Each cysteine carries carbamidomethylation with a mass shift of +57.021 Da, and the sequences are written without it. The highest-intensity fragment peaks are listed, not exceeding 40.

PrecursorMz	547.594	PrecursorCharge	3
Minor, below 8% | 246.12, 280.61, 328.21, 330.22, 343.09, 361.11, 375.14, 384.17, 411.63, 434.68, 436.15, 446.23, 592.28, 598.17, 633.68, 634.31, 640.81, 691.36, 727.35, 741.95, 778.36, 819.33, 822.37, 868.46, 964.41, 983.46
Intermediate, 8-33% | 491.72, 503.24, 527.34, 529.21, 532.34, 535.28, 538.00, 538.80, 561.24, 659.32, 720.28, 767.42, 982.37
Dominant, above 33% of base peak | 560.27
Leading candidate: EMGELVNTPSWMDK[Label:2H(4)] (confidence 0.60) or another sequence or form (confidence 0.40)
Peak identities: 434.68 [y7 2+], 491.72 [y8 2+], 532.34 [y9-H2O 2+ or a5], 560.27 [b5], 561.24 [b5 iso1], 659.32 [b6], 767.42 [y6], 868.46 [y7], 982.37 [y8], 983.46 [y8 iso1]

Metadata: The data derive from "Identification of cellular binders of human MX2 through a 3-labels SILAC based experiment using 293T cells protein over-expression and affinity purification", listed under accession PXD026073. Biological source: Homo sapiens. Sample details: strain: 293T; material: cell lysate; extract: streptavidin affinity purification. The protease here was trypsin. Mass spectrometer: LTQ Orbitrap Velos. Fragments were measured at unit resolution, so match them within 0.5 m/z.